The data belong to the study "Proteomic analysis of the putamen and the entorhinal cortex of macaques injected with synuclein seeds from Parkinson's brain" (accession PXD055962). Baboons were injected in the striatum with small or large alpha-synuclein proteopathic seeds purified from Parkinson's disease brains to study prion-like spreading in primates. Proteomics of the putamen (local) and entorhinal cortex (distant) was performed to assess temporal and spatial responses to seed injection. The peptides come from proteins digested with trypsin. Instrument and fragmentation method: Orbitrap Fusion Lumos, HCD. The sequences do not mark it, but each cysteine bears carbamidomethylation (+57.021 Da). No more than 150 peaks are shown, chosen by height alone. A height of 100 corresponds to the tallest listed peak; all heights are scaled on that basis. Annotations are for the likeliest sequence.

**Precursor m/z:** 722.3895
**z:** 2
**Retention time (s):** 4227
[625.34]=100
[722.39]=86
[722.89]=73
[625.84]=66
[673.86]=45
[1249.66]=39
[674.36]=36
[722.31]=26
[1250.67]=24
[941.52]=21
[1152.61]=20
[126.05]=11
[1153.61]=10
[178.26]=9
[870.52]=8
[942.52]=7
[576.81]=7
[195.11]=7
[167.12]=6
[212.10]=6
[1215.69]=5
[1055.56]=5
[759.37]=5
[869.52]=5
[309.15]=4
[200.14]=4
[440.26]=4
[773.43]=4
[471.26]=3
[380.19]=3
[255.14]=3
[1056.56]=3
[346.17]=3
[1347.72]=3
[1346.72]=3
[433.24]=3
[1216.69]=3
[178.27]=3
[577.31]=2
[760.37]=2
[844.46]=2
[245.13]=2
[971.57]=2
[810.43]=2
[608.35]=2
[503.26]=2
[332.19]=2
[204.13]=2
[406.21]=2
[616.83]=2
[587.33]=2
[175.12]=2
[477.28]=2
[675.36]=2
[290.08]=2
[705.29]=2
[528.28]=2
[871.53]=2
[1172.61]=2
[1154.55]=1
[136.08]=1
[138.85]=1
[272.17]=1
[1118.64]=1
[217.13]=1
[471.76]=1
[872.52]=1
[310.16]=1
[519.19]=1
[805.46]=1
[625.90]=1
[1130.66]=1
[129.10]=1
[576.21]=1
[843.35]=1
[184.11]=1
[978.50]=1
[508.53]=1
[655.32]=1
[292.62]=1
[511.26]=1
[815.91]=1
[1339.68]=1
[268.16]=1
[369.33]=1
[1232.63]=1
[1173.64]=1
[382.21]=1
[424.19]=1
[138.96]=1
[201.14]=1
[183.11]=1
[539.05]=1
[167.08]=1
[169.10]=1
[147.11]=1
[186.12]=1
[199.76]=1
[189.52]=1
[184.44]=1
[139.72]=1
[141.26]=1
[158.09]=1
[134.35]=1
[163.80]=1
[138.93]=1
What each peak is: 175.12 y1 +R, 272.17 y2 +P, 440.26 y4 +PA, 587.33 y5 +F, 773.43 y7 +VS, 844.46 y8 +A, 941.52 y9 +P, 471.26 y9²⁺, 1055.56 y10 +N, 528.28 y10²⁺, 1152.61 y11 +P, 576.81 y11²⁺, 1249.66 y12 +P, 625.34 y12²⁺, 1346.72 y13 +P, 673.86 y13²⁺, 195.11 b2 +PP, 503.26 b5 +PPN, 1172.61 b12, 158.09 y1-NH3, 255.14 y2-NH3, 1232.63 y12-NH3, 616.83 y12-NH3²⁺, 167.12 a2, 722.39 precursor²⁺, 169.10 internal PA, 184.11 internal PN-CO, 212.10 internal PN, 217.13 internal FP-CO, 245.13 internal FP, 268.16 internal PAV, 309.15 internal PPN, 380.19 internal PNPA, 382.21 internal NPAV, 406.21 internal PPPN, 310.16 internal PPN iso1, 471.76 y9²⁺ iso1, 577.31 y11²⁺ iso1, 625.84 y12²⁺ iso1, 674.36 y13²⁺ iso1, 722.89 precursor²⁺ iso1, 942.52 y9 iso1, 1056.56 y10 iso1, 1153.61 y11 iso1, 1250.67 y12 iso1, 1347.72 y13 iso1
Leading candidate: PPPPNPAVSFPAPR (prob. 99%)
Elemental formula: C68H102N18O17
Monoisotopic mass: 1442.7670 Da
Mass error: -1.8 ppm
Share of listed intensity explained: 82%
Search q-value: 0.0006
From protein: Mal, T cell differentiation protein 2 (MAL2, A0A096NG18)
Protein positions: 9-22
Neutral mass: 1442.764 Da
Peptide ends: one end was not made by the enzyme
Residues whose order the peaks leave open: V8-S9, P11-A12